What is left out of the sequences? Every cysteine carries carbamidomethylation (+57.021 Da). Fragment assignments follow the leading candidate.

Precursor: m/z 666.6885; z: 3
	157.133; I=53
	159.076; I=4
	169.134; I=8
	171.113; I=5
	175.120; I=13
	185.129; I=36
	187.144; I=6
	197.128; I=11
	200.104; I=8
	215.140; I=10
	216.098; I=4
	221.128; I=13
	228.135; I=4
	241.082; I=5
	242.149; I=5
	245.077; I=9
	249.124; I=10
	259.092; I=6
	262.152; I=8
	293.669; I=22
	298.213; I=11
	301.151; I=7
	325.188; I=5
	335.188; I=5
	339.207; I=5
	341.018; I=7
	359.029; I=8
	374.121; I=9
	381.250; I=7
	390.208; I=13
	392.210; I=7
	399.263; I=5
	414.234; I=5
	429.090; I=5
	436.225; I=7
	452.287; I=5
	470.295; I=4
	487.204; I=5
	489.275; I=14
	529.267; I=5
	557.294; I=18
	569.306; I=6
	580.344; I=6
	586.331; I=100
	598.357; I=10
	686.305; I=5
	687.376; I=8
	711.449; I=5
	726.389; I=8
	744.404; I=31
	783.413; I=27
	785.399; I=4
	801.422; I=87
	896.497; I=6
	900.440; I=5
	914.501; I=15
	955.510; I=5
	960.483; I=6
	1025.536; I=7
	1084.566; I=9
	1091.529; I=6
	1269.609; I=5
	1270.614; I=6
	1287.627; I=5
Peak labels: y1 at 175.12 | y2 at 262.15 | y3 at 390.21 | y4 at 489.28 | y5 at 586.33 | y5^2 at 293.67 | y6 at 687.38 | y7 at 744.40 | y8 at 801.42 | y9 at 914.50 | y12 at 1287.63 | b2 at 185.13 | b3 at 298.21 | b4 at 399.26 | b5 at 470.30 | b6 at 598.36 | b7 at 711.45 | b9 at 955.51 | b10 at 1084.57 | y5-17 at 569.31 | y6-18^2 at 335.19 | y7-18 at 726.39 | y8-18 at 783.41 | y8-18^2 at 392.21 | y9-18 at 896.50 | y10-18 at 1025.54 | y12-18 at 1269.61 | y12-17 at 1270.61 | b4-18 at 381.25 | b5-18 at 452.29 | b6-18 at 580.34 | a2 at 157.13 | internal GT at 159.08 | internal PV-28 at 169.13 | internal LG at 171.11 | internal LT-28 at 187.14 | internal PV at 197.13 | internal AQ at 200.10 | internal LT at 215.14 | internal QS at 216.10 | internal VQ at 228.14 | internal EE-18 at 241.08 | internal QL at 242.15 | internal DE at 245.08 | internal EE at 259.09 | internal TAQ at 301.15 | internal PVQ at 325.19 | internal DEE at 374.12 | internal LTAQ at 414.23 | internal LDEE at 487.20
Sequence: AILTAQLDEELGGTPVQSR, probability 0.99
PTMs: none
Calculated monoisotopic mass: 1997.0429 Da
Share of listed intensity explained: 86%
Protein: Gelsolin (GSN, P06396)
Location: 507-525
Species: Homo sapiens
Cleavage: one end was not made by the enzyme
Stretches of unproven order: A1-I2, D8-E9

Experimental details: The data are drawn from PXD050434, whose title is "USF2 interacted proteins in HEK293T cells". The specimen is from Homo sapiens. The sample: strain: HEK293T; material: cells; genotype: overexpression of GFP-USF2; treatment: GFP-Trap pull-down (bait GFP-USF2); extract: GFP-Trap eluate. Protease: trypsin. Acquisition details: instrument Orbitrap Exploris 240, fragmentation HCD.